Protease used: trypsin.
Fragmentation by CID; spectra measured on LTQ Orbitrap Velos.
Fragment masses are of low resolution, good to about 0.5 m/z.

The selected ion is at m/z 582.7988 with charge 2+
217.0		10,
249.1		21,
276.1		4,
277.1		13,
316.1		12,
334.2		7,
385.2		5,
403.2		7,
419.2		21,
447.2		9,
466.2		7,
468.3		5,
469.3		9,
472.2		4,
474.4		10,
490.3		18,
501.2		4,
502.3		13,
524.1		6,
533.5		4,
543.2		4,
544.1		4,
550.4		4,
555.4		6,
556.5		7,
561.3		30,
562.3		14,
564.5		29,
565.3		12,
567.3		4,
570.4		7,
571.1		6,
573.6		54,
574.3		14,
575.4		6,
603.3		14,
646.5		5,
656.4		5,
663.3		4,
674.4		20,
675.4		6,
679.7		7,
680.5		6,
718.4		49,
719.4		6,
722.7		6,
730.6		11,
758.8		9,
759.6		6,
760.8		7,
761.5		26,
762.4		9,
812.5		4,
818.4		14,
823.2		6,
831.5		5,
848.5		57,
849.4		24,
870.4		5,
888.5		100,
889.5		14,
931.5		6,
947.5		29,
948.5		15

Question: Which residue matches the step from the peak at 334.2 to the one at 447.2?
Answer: The gap amounts to 113.0; the matching residue is leucine or isoleucine (L/I) at residue mass 113.1.

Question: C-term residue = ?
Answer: Arginine [R].

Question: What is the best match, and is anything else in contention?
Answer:
* YIGIDTPETR	99%

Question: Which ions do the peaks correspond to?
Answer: 276.1 is y2, 502.3 is y4, 603.3 is y5, 718.4 is y6, 831.5 is y7, 888.5 is y8, 501.2 is y9++, 277.1 is b2, 334.2 is b3, 447.2 is b4, 562.3 is b5, 663.3 is b6, 870.4 is y8-H2O, 316.1 is b3-H2O, 249.1 is a2, 573.6 is parent-H2O++, 719.4 is y6 13C